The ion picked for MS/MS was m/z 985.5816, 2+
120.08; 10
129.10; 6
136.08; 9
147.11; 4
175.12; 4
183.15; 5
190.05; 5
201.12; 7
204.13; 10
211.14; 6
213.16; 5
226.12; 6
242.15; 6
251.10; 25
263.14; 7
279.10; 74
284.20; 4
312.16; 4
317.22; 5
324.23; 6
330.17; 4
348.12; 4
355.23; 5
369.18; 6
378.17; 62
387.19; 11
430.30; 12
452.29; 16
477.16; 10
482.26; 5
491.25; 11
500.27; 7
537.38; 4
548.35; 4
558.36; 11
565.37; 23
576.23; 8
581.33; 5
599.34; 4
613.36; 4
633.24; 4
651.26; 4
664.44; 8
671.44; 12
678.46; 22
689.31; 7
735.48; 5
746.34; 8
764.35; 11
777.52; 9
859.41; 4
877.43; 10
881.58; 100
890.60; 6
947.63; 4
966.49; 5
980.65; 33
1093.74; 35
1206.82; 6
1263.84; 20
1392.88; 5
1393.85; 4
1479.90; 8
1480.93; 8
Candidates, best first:
- DYVLSEGILVPLLQLLGK | confident, 99%
Molecular formula: C93H156N20O26
Bonds covered: 15 of 17
Observed mass: 1969.149 Da
Matched peaks:
ion	m/z
y(1) +K	147.11
y(2) +G	204.13
y(3) +L	317.22
y(4) +L	430.30
y(5) +Q	558.36
y(6) +L	671.44
y(8) +PL	881.58
y(9) +V	980.65
y(10) +L	1093.74
y(11) +I	1206.82
y(12) +G	1263.84
y(13) +E	1392.88
y(14) +S	1479.90
b(2) +DY	279.10
b(3) +V	378.17
b(4) +L	491.25
b(7) +SEG	764.35
b(8) +I	877.43
y(1)-H2O	129.10
b(6)-H2O	689.31
b(7)-H2O	746.34
b(8)-H2O	859.41
a(2)	251.10
internal PL-CO	183.15
internal LS	201.12
internal PL	211.14
internal VL	213.16
internal LQ	242.15
internal YV	263.14
internal GIL	284.20
internal LSE-H2O	312.16
internal PLL	324.23
internal LSE	330.17
internal LLQ	355.23
internal LSEG	387.19
internal PLLQ	452.29
internal PLLQL	565.37
internal PLLQLL	678.46
immonium Y	136.08

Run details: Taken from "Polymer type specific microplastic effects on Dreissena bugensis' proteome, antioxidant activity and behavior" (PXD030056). The sample was taken from Dreissena rostriformis bugensis. Sample conditions: material: digestive gland. Proteins were cut into peptides with trypsin. For these measurements the instrument was Q Exactive HF-X.